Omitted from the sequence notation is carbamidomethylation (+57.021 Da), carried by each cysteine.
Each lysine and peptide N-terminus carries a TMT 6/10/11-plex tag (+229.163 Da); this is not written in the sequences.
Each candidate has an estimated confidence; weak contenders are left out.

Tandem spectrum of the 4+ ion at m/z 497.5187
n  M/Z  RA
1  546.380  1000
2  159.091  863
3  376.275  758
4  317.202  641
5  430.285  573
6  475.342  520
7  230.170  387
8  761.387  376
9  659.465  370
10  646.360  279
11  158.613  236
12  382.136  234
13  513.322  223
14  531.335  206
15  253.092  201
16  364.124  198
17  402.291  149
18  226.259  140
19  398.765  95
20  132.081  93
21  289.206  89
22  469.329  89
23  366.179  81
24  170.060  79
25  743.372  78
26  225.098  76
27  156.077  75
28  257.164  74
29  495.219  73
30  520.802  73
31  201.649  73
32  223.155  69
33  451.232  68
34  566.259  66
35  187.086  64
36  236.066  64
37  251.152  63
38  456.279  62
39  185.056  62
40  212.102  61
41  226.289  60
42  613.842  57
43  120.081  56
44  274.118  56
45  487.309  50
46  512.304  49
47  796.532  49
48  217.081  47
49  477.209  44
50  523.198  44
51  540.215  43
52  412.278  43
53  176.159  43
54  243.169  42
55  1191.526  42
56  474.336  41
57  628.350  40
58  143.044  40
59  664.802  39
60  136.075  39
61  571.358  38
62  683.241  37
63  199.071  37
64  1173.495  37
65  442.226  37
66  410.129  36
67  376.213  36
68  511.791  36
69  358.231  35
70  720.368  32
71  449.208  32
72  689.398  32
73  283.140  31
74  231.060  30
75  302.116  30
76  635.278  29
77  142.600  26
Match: SLTN(+0.98)DWEDHLAVK (prob. 99%)
Matched intensity: 79%
Backbone bonds with an ion: 12 of 12
Residues the ladder does not order: none
Fragment matches:
- 546.380: y3
- 159.091: Imm-W
- 376.275: y1
- 317.202: b1
- 430.285: b2
- 475.342: y2
- 230.170: intact tag
- 761.387: b5
- 659.465: y4
- 646.360: b4
- 382.136: int. EDH
- 513.322: b3-H2O
- 531.335: b3
- 253.092: int. DH
- 364.124: int. EDH-H2O
- 402.291: a2
- 398.765: y5^2+
- 289.206: a1
- 366.179: int. DHL
- 743.372: b5-H2O
- 225.098: int. DH-CO
- 495.219: int. EDHL
- 520.802: y7^2+
- 223.155: int. HL-CO
- 251.152: int. HL
- 456.279: y6^2+
- 613.842: y8^2+
- 274.118: int. DW-CO
- 796.532: y5
- 217.081: int. TN(+0.98)
- 412.278: b2-H2O
- 1191.526: b8
- 628.350: b4-H2O
- 664.802: b9^2+
- 199.071: int. TN(+0.98)-H2O
- 511.791: y7-H2O^2+
- 231.060: int. N(+0.98)D
- 302.116: int. DW

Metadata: The sample was taken from Homo sapiens. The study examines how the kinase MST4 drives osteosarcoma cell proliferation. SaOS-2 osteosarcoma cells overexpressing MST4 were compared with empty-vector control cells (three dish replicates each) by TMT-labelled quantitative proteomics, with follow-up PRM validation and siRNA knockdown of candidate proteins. Sample conditions: strain: SaOS-2; material: osteosarcoma cells; tmt mix: MST4 overexpression and empty vector control, three replicates each. Protease used: trypsin. Which instrument and fragmentation? Orbitrap Fusion and HCD.